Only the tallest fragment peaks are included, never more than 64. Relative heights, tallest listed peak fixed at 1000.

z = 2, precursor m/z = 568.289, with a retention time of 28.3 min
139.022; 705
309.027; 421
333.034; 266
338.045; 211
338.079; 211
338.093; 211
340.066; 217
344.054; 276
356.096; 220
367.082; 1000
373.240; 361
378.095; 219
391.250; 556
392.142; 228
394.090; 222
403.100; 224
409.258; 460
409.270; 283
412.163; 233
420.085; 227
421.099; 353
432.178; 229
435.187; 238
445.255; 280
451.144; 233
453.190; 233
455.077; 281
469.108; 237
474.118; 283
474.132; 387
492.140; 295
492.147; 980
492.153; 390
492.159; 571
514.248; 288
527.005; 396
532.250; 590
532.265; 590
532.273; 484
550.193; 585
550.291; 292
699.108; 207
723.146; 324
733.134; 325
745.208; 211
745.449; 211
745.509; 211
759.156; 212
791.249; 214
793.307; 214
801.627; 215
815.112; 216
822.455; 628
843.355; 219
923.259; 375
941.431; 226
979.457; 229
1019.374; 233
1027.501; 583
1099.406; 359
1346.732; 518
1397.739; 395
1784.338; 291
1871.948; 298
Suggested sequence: unknown

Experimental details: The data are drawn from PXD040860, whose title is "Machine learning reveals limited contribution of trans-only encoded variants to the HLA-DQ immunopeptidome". The biological material was derived from Homo sapiens. Recorded for this sample: run type: fraction series; strain: IHW09090; material: HLA-homozygous B lymphoblastoid cells; medium: RPMI with 15% fetal bovine serum and sodium pyruvate; extract: HLA-DQ-bound peptides (SPVL3 antibody affinity eluate); fraction: RP-HPLC fraction 21. The peptides went into the measurement without being digested by a protease. Spectrometer: TripleTOF 5600.